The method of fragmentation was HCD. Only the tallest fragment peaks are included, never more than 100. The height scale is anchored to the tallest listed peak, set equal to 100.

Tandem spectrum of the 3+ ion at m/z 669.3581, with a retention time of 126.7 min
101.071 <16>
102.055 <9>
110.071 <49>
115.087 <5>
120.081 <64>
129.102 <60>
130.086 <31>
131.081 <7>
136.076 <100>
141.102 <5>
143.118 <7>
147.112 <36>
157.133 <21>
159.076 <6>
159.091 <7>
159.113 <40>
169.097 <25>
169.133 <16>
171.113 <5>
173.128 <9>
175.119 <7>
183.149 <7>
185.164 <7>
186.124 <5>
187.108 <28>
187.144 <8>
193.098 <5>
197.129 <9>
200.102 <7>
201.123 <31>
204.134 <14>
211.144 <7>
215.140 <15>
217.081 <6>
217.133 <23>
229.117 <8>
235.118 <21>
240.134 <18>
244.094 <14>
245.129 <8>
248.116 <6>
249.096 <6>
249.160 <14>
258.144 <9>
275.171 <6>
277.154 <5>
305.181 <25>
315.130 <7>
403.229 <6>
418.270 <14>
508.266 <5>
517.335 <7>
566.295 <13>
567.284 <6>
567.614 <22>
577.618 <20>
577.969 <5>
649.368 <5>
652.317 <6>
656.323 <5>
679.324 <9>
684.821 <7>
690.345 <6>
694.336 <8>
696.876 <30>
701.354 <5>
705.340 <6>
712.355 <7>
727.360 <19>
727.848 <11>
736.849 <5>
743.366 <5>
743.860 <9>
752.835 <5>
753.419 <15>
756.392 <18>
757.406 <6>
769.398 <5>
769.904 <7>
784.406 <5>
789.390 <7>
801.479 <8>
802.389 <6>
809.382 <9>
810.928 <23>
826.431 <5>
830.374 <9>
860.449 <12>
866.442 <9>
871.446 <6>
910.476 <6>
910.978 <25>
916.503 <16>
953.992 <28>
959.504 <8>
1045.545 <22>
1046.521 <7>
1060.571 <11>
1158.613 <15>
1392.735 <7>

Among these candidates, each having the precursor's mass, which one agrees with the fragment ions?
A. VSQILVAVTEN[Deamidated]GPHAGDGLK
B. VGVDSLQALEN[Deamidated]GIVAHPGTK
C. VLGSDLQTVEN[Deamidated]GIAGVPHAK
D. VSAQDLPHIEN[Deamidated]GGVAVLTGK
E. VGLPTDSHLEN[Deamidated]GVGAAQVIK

VSAQDLPHIEN[Deamidated]GGVAVLTGK, candidate D. Number of matched b and y ions: 5 for A, 3 for B, 2 for C, 16 for D and 3 for E.

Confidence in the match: almost certain
Assigned peaks:
- 129.102: y1-H2O
- 110.071: imm(H)
- 159.113: a2
- 147.112: y1
- 201.123: y4-NH3^2
- 130.086: y1-NH3
- 696.876: y14^2
- 187.108: b2
- 953.992: y19^2
- 169.097: b2-H2O
- 305.181: y3
- 810.928: y16^2
- 1045.545: y11
- 240.134: b3-H2O
- 101.071: imm(Q)
- 916.503: y10
- 753.419: y15^2
- 204.134: y2
- 418.270: y4
- 258.144: b3
- 866.442: y17-NH3^2
- 102.055: imm(E)
- 801.479: y9
- 694.336: b7-NH3
- 1392.735: y14
- 517.335: y5
- 315.130: internal-AQD
- 910.476: y18^2
- 736.849: b15-NH3^2
- 186.124: y2-H2O